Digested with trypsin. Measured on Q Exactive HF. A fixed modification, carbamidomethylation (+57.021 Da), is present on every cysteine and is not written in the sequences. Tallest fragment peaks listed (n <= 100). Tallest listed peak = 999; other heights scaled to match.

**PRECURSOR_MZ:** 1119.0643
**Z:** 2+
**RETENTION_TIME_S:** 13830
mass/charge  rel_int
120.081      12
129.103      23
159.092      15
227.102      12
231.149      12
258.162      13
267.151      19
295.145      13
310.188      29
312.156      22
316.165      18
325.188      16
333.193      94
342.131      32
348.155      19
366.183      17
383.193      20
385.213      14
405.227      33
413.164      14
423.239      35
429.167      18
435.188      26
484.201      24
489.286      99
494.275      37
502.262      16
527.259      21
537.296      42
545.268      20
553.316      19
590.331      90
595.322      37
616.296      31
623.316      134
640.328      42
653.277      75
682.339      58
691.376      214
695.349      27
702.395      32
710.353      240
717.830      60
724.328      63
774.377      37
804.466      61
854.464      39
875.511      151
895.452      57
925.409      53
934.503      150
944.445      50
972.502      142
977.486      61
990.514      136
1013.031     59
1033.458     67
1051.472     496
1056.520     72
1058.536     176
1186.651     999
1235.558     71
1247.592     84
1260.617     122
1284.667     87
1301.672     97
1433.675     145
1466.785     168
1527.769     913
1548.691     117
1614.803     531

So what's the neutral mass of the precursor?
2236.114 Da, where the mass equals 2 times (m/z − 1.00728).

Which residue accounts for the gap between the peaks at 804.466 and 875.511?
The observed gap, 71.045, agrees with the residue mass of alanine (A), 71.037.

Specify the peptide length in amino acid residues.
It contains 20 residues.

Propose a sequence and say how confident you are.
KFFAESPEDPVDALTTGVWK 0.99

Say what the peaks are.
F immonium 120.081; y(1)-H2O 129.103; W immonium 159.092; int(PE) 227.102; b(2)-H2O 258.162; int(FF-CO) 267.151; int(FF) 295.145; int(DPV) 312.156; y(2)-NH3 316.165; y(2) 333.193; int(PED) 342.131; int(FAE) 348.155; int(FFA) 366.183; int(PVDA) 383.193; b(3)-H2O 405.227; b(3) 423.239; int(FAES) 435.188; y(4) 489.286; b(4) 494.275; y(5) 590.331; a(5) 595.322; b(5) 623.316; int(PEDPVD) 653.277; y(6) 691.376; b(6) 710.353; y(7) 804.466; y(8) 875.511; b(18)-NH3++ 944.445; y(9)-H2O 972.502; y(9) 990.514; b(9)-H2O 1033.458; b(9) 1051.472; y(11) 1186.651; b(11) 1247.592; y(12)-NH3 1284.667; y(12) 1301.672; b(13) 1433.675; y(14) 1527.769; y(15) 1614.803

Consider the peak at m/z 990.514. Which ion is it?
m/z 990.514 is identified as y(9), representing the last 9 residues (DALTTGVWK), charge 1+.

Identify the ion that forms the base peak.
m/z 1186.651 is assigned as y(11), that is, the last 11 residues (PVDALTTGVWK), charge 1+.

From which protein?
Dense granule protein DG32 (BN1205_054660, B9Q183, Toxoplasma gondii), residues 126 to 145.